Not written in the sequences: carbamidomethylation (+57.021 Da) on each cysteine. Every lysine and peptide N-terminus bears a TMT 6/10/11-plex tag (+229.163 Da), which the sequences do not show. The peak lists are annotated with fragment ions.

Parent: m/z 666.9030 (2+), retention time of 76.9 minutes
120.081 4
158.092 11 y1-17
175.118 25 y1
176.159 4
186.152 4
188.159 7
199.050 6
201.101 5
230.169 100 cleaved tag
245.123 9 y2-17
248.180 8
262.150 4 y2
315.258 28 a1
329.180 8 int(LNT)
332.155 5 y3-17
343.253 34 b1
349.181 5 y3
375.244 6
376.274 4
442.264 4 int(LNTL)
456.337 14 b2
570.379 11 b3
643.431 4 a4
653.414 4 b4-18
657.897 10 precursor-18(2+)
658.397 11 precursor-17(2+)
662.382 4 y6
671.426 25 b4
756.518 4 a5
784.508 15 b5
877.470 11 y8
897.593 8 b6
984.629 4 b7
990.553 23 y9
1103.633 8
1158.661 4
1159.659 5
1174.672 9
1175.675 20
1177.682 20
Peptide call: ILNTLLSSSR, probability 0.99
Monoisotopic mass: 1331.7976 Da
Intensity explained: 77%
Backbone bonds with an ion: 9 of 9
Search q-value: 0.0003
Source protein: Caspase recruitment domain family, member 6 (Card6, E9PWH2)
Residues: 461-470
Taxon: Mus musculus
Observed mass: 1331.791 Da

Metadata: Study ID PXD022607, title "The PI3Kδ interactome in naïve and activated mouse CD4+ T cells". The sample under study is from Mus musculus. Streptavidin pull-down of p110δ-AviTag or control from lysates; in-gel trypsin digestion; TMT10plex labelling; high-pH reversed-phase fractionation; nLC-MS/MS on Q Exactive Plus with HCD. Conditions of this sample: material: CD4+ T cell blasts; extract: streptavidin affinity purification; mixed: p110δ-AviTag vs control pull-down, unstimulated vs TCR-stimulated. Protease used: trypsin. Run on Q Exactive Plus, fragmented with HCD.